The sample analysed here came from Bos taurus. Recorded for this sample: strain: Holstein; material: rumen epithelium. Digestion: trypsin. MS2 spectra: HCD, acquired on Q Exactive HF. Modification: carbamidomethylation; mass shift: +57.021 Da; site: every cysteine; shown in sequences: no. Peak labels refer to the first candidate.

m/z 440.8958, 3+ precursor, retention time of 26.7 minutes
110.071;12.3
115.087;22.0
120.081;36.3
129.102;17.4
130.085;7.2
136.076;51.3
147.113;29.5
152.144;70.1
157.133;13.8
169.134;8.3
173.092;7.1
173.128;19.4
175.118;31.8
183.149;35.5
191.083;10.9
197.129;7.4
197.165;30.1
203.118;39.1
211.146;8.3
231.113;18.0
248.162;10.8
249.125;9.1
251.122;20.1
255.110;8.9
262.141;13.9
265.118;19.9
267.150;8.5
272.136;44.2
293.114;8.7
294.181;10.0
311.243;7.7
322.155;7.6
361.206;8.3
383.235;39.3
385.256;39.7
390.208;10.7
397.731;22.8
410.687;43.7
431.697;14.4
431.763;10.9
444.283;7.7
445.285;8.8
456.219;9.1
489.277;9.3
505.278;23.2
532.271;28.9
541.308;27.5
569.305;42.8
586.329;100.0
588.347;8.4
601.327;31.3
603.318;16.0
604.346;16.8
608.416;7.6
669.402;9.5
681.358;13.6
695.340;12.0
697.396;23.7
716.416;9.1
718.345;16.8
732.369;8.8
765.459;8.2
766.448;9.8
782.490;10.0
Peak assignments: 175.118 (y1) | 390.208 (y3) | 489.277 (y4) | 603.318 (y5) | 211.146 (b2-17) | 569.305 (b5-18)
Best hit: KVDLMMNVNTR
Probability: 90%
Next best: nothing close
PTMs: none | Monoisotopic mass: 1319.6690 Da | Precursor mass error: -2.6 ppm | Matched intensity: 9% | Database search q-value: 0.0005 | Protein's organism: Bos taurus | Measured neutral mass: 1319.666 Da | Residues whose order the peaks leave open: K1-M6, N9-T10